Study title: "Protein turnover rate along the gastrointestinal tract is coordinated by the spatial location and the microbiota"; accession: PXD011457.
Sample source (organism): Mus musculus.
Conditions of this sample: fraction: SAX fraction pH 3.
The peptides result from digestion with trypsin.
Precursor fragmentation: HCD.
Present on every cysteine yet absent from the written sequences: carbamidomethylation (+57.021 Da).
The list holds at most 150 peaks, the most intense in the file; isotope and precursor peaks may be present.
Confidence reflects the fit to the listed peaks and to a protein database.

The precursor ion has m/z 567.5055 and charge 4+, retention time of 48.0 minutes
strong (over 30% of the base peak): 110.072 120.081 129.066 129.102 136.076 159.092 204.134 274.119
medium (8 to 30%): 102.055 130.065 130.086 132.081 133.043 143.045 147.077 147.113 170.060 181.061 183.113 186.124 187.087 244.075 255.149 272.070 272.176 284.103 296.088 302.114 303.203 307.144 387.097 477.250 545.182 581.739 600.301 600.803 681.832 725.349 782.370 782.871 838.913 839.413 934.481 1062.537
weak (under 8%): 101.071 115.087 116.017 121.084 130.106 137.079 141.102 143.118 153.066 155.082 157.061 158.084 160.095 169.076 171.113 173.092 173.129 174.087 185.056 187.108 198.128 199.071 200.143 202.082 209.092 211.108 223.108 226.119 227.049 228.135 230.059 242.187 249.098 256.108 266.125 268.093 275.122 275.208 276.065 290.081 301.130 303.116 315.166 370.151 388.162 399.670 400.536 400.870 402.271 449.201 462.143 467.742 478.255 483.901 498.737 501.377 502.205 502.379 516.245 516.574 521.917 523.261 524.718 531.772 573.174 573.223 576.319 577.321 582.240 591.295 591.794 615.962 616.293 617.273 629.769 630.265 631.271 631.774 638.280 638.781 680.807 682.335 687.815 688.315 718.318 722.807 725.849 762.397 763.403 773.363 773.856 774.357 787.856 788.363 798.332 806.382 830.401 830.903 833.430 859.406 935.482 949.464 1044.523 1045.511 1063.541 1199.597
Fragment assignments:
m/z 147.113: y1
m/z 204.134: y2
m/z 303.203: y3
m/z 402.271: y4
m/z 833.430: y7
m/z 934.481: y8
m/z 467.742: y8++
m/z 1062.537: y9
m/z 531.772: y9++
m/z 1199.597: y10
m/z 600.301: y10++
m/z 400.536: y10+++
m/z 681.832: y11++
m/z 725.349: y12++
m/z 483.901: y12+++
m/z 782.370: y13++
m/z 521.917: y13+++
m/z 838.913: y14++
m/z 290.081: b2
m/z 129.102: y1-H2O
m/z 130.086: y1-NH3
m/z 186.124: y2-H2O
m/z 187.108: y2-NH3
m/z 1044.523: y9-H2O
m/z 1045.511: y9-NH3
m/z 523.261: y9-NH3++
m/z 591.295: y10-H2O++
m/z 773.363: y13-H2O++
m/z 773.856: y13-NH3++
m/z 830.401: y14-NH3++
m/z 272.070: b2-H2O
m/z 387.097: b3-H2O
m/z 573.174: b4-H2O
m/z 102.055: a1
m/z 174.087: int NS-CO
m/z 202.082: int NS
m/z 228.135: int LN
m/z 266.125: int HQ
m/z 274.119: int DW-CO
m/z 276.065: int CD
m/z 301.130: int YH
m/z 302.114: int DW
m/z 315.166: int LNS
m/z 370.151: int SYH-H2O
m/z 388.162: int SYH
m/z 462.143: int CDW
m/z 502.205: int NSYH
m/z 101.071: imm(Q)
m/z 110.072: imm(H)
m/z 133.043: imm(C(cam))
m/z 136.076: imm(Y)
m/z 159.092: imm(W)
m/z 130.106: y1-H2O isotope
m/z 137.079: imm(Y) isotope
m/z 160.095: imm(W) isotope
m/z 275.122: int DW-CO isotope
m/z 303.116: int DW isotope
m/z 400.870: y10+++ isotope
m/z 591.794: y10-H2O++ isotope
m/z 600.803: y10++ isotope
m/z 682.335: y11++ isotope
m/z 725.849: y12++ isotope
m/z 774.357: y13-NH3++ isotope
m/z 782.871: y13++ isotope
m/z 830.903: y14-NH3++ isotope
m/z 839.413: y14++ isotope
m/z 935.482: y8 isotope
m/z 1063.541: y9 isotope
Likeliest peptide: ECDWLNSYHQTCRDVVGK
Est. probability: 0.99
PTMs: only the fixed ones
Elemental formula: C95H143N29O32S2
Calculated monoisotopic mass: 2265.9895 Da
Precursor error: +1.5 ppm
Intensity explained: 58%
Bond coverage: 13 of 17
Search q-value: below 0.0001